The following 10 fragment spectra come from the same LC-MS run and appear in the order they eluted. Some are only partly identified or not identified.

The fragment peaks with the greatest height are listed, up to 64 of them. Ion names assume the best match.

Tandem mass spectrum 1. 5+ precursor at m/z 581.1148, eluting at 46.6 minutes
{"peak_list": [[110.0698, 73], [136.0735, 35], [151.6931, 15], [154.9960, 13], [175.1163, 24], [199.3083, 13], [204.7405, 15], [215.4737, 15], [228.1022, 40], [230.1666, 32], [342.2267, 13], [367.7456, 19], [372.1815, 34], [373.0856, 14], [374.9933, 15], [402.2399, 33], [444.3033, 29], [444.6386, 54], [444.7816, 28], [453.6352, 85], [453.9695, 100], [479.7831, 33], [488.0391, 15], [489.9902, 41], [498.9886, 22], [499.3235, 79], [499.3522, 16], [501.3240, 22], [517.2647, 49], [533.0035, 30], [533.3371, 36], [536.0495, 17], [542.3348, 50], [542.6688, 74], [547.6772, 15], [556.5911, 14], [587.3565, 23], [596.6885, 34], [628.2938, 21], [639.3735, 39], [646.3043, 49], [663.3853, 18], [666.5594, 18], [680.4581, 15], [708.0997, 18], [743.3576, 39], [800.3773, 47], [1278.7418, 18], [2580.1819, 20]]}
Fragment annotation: y1 +R at 175.12; y3 +LN at 402.24; y4 +D at 517.26; y5 +E at 646.30; y6 +P at 743.36; y6^2 at 372.18; y7 +G at 800.38; b2^2 +[TMT6plex]-K[TMT6plex]F at 367.75; b4^2 +PG at 444.78; b5^2 +I at 501.32; b6^3 +K[TMT6plex] at 453.64; b7^3 +H at 499.32; b8^3 +E at 542.33; b9^3 +Y at 596.69; b10^3 +Q at 639.37; y5-H2O at 628.29; immonium H at 110.07; immonium Y at 136.07; whole tag at 230.17; b6^3 isotope at 453.97; b8^3 isotope at 542.67
Proposed peptide: [TMT6plex]-K[TMT6plex]FPGIK[TMT6plex]HEYQAN[Deamidated]GPEDLNR (confidence 0.85)
Mass error: -13.0 ppm; Intensity explained: 62%; Backbone bonds with an ion: 14 of 18

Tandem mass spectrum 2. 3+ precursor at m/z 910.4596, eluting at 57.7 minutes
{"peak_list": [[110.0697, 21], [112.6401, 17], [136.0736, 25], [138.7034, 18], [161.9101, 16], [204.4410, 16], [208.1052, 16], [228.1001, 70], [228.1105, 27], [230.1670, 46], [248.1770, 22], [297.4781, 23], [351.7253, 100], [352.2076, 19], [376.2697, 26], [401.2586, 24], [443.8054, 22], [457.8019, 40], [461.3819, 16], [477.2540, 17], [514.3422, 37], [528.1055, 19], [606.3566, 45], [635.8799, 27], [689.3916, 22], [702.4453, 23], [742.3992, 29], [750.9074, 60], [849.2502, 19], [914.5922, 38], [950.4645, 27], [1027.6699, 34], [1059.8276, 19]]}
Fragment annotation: y1 +K[TMT6plex] at 376.27; y3 +TE at 606.36; b2 +[TMT6plex]-K[TMT6plex]D at 702.45; b2^2 at 351.73; b3^2 +V at 401.26; b4 +I at 914.59; b4^2 at 457.80; b5 +L at 1027.67; b5^2 at 514.34; b7^2 +QD at 635.88; b9^2 +DD at 750.91; y4-CH4SO at 689.39; y6-CH4SO at 950.46; b9-NH3^2 at 742.40; whole tag at 230.17
Proposed peptide: [TMT6plex]-K[TMT6plex]DVILQDDDVDC[Carbamidomethyl]TM[Oxidation]TEK[TMT6plex] with an M+1 precursor (confidence 0.99)
Intensity explained: 59%; Backbone bonds with an ion: 8 of 16; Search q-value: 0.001

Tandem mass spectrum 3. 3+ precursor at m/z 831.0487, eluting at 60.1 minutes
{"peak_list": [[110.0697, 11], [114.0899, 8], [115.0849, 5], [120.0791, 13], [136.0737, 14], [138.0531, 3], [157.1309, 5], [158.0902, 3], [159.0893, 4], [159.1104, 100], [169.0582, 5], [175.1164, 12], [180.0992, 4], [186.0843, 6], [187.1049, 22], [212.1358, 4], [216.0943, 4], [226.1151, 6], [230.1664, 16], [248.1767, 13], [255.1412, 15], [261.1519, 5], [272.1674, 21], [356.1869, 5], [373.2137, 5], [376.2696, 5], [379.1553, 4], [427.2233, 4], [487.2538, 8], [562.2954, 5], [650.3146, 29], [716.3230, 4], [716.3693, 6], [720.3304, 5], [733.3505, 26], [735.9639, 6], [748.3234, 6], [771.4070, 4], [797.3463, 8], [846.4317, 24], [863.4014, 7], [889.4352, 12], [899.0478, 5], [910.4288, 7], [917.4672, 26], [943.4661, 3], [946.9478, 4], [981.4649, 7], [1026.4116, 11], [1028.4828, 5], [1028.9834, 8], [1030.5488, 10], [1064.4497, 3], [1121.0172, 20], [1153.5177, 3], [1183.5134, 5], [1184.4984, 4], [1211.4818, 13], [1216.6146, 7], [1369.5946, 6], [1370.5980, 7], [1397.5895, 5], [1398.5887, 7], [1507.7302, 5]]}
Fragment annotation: y1 +R at 175.12; y2 +P at 272.17; y3 +T at 373.21; y4 +N at 487.25; y5 +Y at 650.31; y6 +M[Oxidation] at 797.35; y7 +L at 910.43; y8 +A at 981.46; b2 +SV at 187.10; b10 at 1064.45; b13 +FGE at 1397.59; y1-NH3 at 158.09; y2-NH3 at 255.14; y3-NH3 at 356.19; y6-CH4SO at 733.35; y7-CH4SO at 846.43; y8-CH4SO at 917.47; y9-CH4SO at 1030.55; y11-CH4SO at 1216.61; y14-CH4SO at 1507.73; b3-H2O at 226.12; a2 at 159.11; a13 at 1369.59; int. GQ at 186.08; int. NT at 216.09; int. YNT at 379.16; immonium F at 120.08; immonium Y at 136.07; a13 isotope at 1370.60; b13 isotope at 1398.59
Proposed peptide: SVGQYDNRGSFGELALM[Oxidation]YNTPR (confidence 0.90)
Mass error: -14.2 ppm; Intensity explained: 65%; Backbone bonds with an ion: 11 of 21; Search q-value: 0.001

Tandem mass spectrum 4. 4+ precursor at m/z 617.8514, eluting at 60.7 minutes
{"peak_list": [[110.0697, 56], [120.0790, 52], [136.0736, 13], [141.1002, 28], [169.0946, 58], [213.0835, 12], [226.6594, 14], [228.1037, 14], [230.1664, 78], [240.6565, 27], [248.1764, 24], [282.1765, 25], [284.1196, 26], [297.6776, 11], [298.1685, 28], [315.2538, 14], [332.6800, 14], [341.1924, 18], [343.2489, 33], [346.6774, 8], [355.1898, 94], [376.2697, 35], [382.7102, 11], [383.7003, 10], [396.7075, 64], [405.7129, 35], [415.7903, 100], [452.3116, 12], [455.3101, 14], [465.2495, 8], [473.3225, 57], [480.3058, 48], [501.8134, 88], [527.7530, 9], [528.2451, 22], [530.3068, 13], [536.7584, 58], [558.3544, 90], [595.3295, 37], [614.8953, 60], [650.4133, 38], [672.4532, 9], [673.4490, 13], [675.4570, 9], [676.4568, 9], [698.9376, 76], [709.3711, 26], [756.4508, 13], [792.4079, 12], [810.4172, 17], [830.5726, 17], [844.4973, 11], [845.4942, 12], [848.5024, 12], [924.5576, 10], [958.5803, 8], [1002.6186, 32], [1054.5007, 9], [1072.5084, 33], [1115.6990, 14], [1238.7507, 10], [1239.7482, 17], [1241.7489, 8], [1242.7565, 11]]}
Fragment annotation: y1 +K[TMT6plex] at 376.27; y2 +P at 473.32; y3 +K[TMT6plex] at 830.57; y3^2 at 415.79; y5 +GD at 1002.62; y5^2 at 501.81; y6 +I at 1115.70; y6^2 at 558.35; y7^2 +L at 614.90; y8^2 +A at 650.41; y9^2 +P at 698.94; y10^2 +D at 756.45; b1 +[TMT6plex]-I at 343.25; b2 +H at 480.31; b2^2 at 240.66; b3 +N[Deamidated] at 595.33; b3^2 at 298.17; b4 +N at 709.37; b4^2 at 355.19; b5 +T at 810.42; b5^2 at 405.71; b7 +FD at 1072.51; b7^2 at 536.76; y2-H2O at 455.31; b4-NH3^2 at 346.68; b5-H2O at 792.41; b5-H2O^2 at 396.71; b7-H2O at 1054.50; b7-H2O^2 at 527.75; b7-NH3^2 at 528.25; a1 at 315.25; a2 at 452.31; int. PA-CO at 141.10; int. PA at 169.09; int. DP at 213.08; int. PAL at 282.18; int. DPA at 284.12; int. GDK[TMT6plex] at 530.31; immonium H at 110.07; immonium F at 120.08; whole tag at 230.17
Proposed peptide: [TMT6plex]-IHN[Deamidated]NTFDPALIGDK[TMT6plex]PK[TMT6plex] (confidence 0.95)
Mass error: -11.3 ppm; Intensity explained: 85%; Backbone bonds with an ion: 14 of 15; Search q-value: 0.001

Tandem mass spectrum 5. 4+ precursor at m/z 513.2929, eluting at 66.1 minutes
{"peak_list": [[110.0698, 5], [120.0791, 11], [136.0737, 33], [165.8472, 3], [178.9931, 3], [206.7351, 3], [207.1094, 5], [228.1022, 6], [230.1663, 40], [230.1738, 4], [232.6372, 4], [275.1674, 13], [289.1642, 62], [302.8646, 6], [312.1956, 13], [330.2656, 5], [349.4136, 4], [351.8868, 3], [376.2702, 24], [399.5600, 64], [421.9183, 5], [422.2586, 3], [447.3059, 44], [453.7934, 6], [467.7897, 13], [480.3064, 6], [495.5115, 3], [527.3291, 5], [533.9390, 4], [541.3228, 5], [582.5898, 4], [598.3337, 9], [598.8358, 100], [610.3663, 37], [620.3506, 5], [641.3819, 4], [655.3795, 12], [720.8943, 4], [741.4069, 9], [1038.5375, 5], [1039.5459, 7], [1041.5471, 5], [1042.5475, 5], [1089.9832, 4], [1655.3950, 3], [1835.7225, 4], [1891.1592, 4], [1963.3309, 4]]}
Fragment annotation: y1 +K[TMT6plex] at 376.27; y2 +A at 447.31; y3 +Y at 610.37; y4 +M at 741.41; b3^2 +[TMT6plex]-LD[Dehydrated]H at 289.16; b4^2 +K[TMT6plex] at 467.79; b4^3 at 312.20; b5^2 +F at 541.32; b6^2 +D at 598.84; b6^3 at 399.56; b7^2 +L at 655.38; b8^2 +M at 720.89; int. K[TMT6plex]FD at 620.35; immonium H at 110.07; immonium F at 120.08; immonium Y at 136.07; whole tag at 230.17
Proposed peptide: [TMT6plex]-LD[Dehydrated]HK[TMT6plex]FDLMYAK[TMT6plex] (confidence 0.85)
Mass error: -12.9 ppm; Intensity explained: 76%; Backbone bonds with an ion: 8 of 10; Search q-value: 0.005

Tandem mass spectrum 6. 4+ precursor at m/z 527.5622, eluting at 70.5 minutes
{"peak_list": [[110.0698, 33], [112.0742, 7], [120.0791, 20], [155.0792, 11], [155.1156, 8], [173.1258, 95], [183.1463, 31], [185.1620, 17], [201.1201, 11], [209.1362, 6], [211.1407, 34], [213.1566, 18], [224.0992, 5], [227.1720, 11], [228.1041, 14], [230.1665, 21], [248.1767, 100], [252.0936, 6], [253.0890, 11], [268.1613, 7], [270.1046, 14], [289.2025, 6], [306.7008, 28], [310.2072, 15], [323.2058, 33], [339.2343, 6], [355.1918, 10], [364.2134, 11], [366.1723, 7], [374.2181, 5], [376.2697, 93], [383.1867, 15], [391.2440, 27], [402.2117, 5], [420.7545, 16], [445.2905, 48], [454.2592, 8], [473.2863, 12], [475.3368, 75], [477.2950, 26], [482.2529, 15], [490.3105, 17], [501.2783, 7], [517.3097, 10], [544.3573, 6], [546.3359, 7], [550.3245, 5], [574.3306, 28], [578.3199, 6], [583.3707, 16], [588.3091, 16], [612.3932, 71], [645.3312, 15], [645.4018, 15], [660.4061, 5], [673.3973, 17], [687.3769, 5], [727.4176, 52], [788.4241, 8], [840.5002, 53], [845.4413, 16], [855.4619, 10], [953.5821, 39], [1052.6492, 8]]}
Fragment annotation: y1 +K[TMT6plex] at 376.27; y2 +V at 475.34; y3 +H at 612.39; y3^2 at 306.70; y4 +D at 727.42; y4^2 at 364.21; y5 +L at 840.50; y5^2 at 420.75; y6 +I at 953.58; y6^2 at 477.30; y7 +V at 1052.65; y8^2 +L at 583.37; y10^2 +GP at 660.41; b3 +[TMT6plex]-TVS at 517.31; b4 +G at 574.33; b5 +V at 673.40; b6 +N[Deamidated] at 788.42; b7 +G at 845.44; a4 at 546.34; a5 at 645.40; int. GP at 155.08; int. PL-CO at 183.15; int. LV-CO at 185.16; int. PL at 211.14; int. LV at 213.16; int. IL at 227.17; int. DH at 253.09; int. GPL at 268.16; int. N[Deamidated]GP at 270.10; int. PLV at 310.21; int. LDH at 366.17; int. N[Deamidated]GPL at 383.19; immonium H at 110.07; whole tag at 230.17
Proposed peptide: [TMT6plex]-TVSGVN[Deamidated]GPLVILDHVK[TMT6plex] (confidence 0.99)
Mass error: -12.2 ppm; Intensity explained: 61%; Backbone bonds with an ion: 13 of 15; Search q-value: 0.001

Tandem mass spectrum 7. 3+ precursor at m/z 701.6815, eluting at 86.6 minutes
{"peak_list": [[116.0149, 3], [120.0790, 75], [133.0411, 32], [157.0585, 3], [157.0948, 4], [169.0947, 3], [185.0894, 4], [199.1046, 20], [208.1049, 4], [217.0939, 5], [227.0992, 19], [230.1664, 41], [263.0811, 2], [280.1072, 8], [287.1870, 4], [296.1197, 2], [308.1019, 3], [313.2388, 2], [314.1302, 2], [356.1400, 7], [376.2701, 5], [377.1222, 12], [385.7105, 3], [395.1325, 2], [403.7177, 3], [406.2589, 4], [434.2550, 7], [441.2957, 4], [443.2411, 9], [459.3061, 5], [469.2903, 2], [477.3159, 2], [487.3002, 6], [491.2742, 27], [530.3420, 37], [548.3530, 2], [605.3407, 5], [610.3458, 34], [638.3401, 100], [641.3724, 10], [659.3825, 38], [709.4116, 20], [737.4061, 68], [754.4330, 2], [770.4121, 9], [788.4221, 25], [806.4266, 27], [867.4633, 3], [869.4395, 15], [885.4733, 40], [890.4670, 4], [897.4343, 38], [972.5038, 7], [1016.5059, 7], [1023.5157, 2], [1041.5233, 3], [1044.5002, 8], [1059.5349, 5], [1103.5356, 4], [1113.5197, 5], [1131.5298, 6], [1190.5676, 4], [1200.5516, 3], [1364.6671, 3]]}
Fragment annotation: nothing assigned
Proposed peptide: no confident match

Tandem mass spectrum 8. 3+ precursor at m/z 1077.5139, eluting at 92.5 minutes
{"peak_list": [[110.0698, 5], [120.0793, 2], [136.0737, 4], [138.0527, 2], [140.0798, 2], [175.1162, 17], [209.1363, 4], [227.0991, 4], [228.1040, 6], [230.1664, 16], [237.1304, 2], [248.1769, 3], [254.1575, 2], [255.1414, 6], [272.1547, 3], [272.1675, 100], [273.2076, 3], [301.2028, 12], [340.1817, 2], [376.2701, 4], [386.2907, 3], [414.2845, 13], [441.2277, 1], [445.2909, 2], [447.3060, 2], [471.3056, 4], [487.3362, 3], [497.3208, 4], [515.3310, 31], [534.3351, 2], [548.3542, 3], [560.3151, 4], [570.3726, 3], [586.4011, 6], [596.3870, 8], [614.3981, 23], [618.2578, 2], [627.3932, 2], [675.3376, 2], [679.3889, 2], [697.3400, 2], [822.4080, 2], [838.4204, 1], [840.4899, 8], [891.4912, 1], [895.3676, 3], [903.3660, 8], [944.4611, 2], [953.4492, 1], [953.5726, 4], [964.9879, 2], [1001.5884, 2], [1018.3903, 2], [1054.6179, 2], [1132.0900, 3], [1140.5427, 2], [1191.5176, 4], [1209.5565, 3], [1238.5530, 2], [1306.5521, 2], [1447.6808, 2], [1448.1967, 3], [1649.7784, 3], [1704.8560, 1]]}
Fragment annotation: y1 +R at 175.12; y2 +P at 272.17; y5 +AC[Carbamidomethyl]D at 618.26; b1 +[TMT6plex]-A at 301.20; b2 +L at 414.28; b3 +T at 515.33; b4 +V at 614.40; b6 +PE at 840.49; b7 +L at 953.57; b8 +T at 1054.62; y2-H2O at 254.16; y2-NH3 at 255.14; b3-H2O at 497.32; b4-H2O at 596.39; a1 at 273.21; a2 at 386.29; a3 at 487.34; a4 at 586.40; int. PE at 227.10; int. PEL at 340.18; int. PELT at 441.23; int. SK[TMT6plex] at 445.29; int. DSK[TMT6plex] at 560.32; int. DSK[TMT6plex]N[Deamidated] at 675.34; int. PELTQQ at 697.34; immonium F at 120.08; whole tag at 230.17
Proposed peptide: [TMT6plex]-ALTVPELTQQM[Oxidation]FDSK[TMT6plex]N[Deamidated]MMAAC[Carbamidomethyl]DPR with an M+1 precursor (confidence 0.35); else [TMT6plex]-ALTVPELTQQ[Deamidated]M[Oxidation]FDSK[TMT6plex]NMMAAC[Carbamidomethyl]DPR with an M+1 precursor (confidence 0.15); else [TMT6plex]-ALTVPELTQ[Deamidated]QM[Oxidation]FDSK[TMT6plex]NMMAAC[Carbamidomethyl]DPR with an M+1 precursor (confidence 0.15); else [TMT6plex]-ALTVPELTQQMFDSK[TMT6plex]NM[Oxidation]MAAC[Carbamidomethyl]DPR with an M+2 precursor (confidence 0.10)

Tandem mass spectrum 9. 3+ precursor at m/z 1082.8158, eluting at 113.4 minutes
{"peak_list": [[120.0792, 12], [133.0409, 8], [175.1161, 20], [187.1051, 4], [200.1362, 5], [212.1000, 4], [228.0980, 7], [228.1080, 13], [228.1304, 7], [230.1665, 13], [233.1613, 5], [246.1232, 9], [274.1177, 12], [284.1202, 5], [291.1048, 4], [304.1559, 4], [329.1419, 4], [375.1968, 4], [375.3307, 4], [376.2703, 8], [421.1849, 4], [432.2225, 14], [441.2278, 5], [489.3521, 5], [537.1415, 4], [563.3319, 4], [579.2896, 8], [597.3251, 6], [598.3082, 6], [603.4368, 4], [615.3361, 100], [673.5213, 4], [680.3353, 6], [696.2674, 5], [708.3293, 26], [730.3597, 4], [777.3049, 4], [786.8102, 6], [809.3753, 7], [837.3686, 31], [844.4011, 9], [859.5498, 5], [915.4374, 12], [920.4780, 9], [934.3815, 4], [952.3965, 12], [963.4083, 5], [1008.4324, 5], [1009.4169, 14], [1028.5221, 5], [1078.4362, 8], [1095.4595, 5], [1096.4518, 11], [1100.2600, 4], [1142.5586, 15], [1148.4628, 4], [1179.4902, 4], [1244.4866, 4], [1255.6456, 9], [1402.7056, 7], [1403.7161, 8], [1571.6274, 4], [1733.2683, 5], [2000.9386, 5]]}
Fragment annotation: y1 +R at 175.12; y2 +E at 304.16; y5 +PTI at 615.34; y6 +D at 730.36; y7 +N at 844.40; y8 +A at 915.44; y9 +L at 1028.52; y10 +N at 1142.56; y11 +L at 1255.65; y12 +F at 1402.71; b2 +[TMT6plex]-SD at 432.22; b3 +F at 579.29; b4 +E at 708.33; b5 +E at 837.37; b6 +N[Deamidated] at 952.40; b7 +G at 1009.42; b8 +S at 1096.45; b12 at 1571.63; y5-H2O at 597.33; y5-NH3 at 598.31; b6-H2O at 934.38; b8-H2O at 1078.44; a4 at 680.34; a5 at 809.38; int. LN-CO at 200.14; int. LN at 228.13; int. C[Carbamidomethyl]L-CO at 246.12; int. C[Carbamidomethyl]L at 274.12; int. DNV at 329.14; int. FLN at 375.20; int. C[Carbamidomethyl]LF at 421.18; int. PTIE at 441.23; immonium F at 120.08; immonium C(cam) at 133.04; whole tag at 230.17; y12 isotope at 1403.72
Proposed peptide: [TMT6plex]-SDFEEN[Deamidated]GSM[Oxidation]DNVC[Carbamidomethyl]LFLNLANDPTIER (confidence 0.99)
Mass error: -13.5 ppm; Intensity explained: 75%; Backbone bonds with an ion: 18 of 25; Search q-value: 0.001

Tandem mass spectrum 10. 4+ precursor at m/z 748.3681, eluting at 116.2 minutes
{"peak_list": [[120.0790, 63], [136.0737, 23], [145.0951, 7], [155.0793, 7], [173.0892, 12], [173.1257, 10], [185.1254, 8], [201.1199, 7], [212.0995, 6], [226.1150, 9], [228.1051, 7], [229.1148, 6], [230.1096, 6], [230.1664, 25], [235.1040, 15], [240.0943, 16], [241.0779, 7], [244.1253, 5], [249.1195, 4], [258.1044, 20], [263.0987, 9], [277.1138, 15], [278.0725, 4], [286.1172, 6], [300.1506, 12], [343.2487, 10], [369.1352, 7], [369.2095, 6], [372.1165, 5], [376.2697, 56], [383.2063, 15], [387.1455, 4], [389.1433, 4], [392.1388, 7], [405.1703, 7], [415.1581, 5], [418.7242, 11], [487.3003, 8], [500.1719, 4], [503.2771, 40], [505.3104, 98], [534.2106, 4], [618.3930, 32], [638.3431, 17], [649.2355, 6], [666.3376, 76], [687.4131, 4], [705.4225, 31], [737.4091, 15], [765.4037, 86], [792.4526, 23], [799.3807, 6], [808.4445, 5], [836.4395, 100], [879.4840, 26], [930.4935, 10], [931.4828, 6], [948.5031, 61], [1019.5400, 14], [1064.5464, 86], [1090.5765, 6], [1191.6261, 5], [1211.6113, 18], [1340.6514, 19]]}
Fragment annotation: y1 +K[TMT6plex] at 376.27; y2 +E at 505.31; y3 +L at 618.39; y4 +S at 705.42; y5 +S at 792.45; y6 +S at 879.48; y7 +S[Dehydrated] at 948.50; y8 +A at 1019.54; y9 +A at 1090.58; y10 +T at 1191.63; b1 +[TMT6plex]-L at 343.25; b2 +C[Carbamidomethyl] at 503.28; b3 +Y at 666.34; b4 +V at 765.40; b5 +A at 836.44; b7 +LD at 1064.55; b8 +F at 1211.61; b9 +E at 1340.65; y2-H2O at 487.30; y4-H2O at 687.41; y7-H2O at 930.49; y7-NH3 at 931.48; a3 at 638.34; a4 at 737.41; a5 at 808.44; int. AT-CO at 145.10; int. AT-H2O at 155.08; int. AT at 173.09; int. SL-CO at 173.13; int. AL at 185.13; int. SL at 201.12; int. AAS[Dehydrated] at 212.10; int. ATA-H2O at 226.12; int. LD at 229.11; int. EQ-CO at 230.11; int. DF-CO at 235.10; int. EQ-H2O at 240.09; int. ATA at 244.13; int. FE-CO at 249.12; int. EQ at 258.10; int. DF at 263.10; int. FE at 277.11; int. ALD at 300.15; int. EQE-H2O at 369.14; int. EQE at 387.15; int. QEM at 389.14; int. DFE at 392.14; int. FEQ at 405.17; int. FEQE at 534.21; immonium F at 120.08; immonium Y at 136.07; whole tag at 230.17
Proposed peptide: [TMT6plex]-LC[Carbamidomethyl]YVALDFEQEMATAAS[Dehydrated]SSSLEK[TMT6plex] (confidence 0.90)
Mass error: -12.9 ppm; Intensity explained: 93%; Backbone bonds with an ion: 18 of 22; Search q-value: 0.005

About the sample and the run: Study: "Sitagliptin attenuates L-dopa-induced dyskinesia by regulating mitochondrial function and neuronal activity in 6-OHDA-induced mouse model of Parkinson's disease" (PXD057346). Organism: Mus musculus. Recorded for this sample: run type: fraction series; material: striatum; mixed conditions: vehicle + L-dopa and sitagliptin + L-dopa; fraction: fraction 11. Digestion of the proteins employed trypsin. MS/MS on Orbitrap Exploris 240, fragmentation by HCD.